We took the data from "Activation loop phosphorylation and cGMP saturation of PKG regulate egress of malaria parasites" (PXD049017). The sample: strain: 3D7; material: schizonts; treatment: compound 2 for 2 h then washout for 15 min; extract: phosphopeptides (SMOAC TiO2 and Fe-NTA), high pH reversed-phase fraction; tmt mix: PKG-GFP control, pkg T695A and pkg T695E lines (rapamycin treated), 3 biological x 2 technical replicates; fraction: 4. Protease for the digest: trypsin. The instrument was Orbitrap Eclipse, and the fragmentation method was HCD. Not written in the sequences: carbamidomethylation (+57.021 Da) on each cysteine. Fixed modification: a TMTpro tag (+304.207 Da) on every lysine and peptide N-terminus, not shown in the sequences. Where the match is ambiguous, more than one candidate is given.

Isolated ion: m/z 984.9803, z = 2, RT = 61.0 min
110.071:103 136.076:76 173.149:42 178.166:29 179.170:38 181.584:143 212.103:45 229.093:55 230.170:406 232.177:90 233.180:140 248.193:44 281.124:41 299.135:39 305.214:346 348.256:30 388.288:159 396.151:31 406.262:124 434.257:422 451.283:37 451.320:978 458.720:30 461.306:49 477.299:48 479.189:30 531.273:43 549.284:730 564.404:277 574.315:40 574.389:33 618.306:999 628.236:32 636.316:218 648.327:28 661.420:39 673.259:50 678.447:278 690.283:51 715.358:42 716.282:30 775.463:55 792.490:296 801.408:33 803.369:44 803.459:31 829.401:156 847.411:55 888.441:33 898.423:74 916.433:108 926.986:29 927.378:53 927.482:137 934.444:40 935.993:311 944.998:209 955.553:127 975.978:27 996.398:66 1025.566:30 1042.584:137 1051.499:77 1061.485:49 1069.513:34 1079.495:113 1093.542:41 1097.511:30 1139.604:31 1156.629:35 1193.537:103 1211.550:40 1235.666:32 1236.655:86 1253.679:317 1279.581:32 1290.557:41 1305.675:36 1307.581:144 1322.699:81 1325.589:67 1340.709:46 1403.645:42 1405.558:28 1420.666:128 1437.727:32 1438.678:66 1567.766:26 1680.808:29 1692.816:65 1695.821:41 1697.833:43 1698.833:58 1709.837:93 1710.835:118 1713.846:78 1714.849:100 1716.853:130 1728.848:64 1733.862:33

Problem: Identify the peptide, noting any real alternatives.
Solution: EDS[Phospho]PNSYNNIK
Reliability: 99%

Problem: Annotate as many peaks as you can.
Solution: 451.320: y1, 564.404: y2, 678.447: y3, 792.490: y4, 955.553: y5, 1042.584: y6, 1156.629: y7, 1253.679: y8, 434.257: b1, 549.284: b2, 716.282: b3, 927.378: b5, 1405.558: b9, 661.420: y3-NH3, 775.463: y4-NH3, 1025.566: y6-NH3, 1139.604: y7-NH3, 1235.666: y8-H2O, 1236.655: y8-NH3, 1322.699: y9-H3PO4, 1403.645: y9-NH3, 1437.727: y10-H3PO4, 531.273: b2-H2O, 618.306: b3-H3PO4, 715.358: b4-H3PO4, 829.401: b5-H3PO4, 916.433: b6-H3PO4, 996.398: b6-H2O, 1079.495: b7-H3PO4, 1193.537: b8-H3PO4, 1307.581: b9-H3PO4, 406.262: a1, 935.993: precursor-H3PO4(2+), 975.978: precursor-H2O(2+), 212.103: int. PN, 229.093: int. NN, 281.124: int. PNS-H2O, 299.135: int. PNS, 479.189: int. NSYN, 690.283: int. PNSYNN, 136.076: imm. Y, 305.214: cleaved tag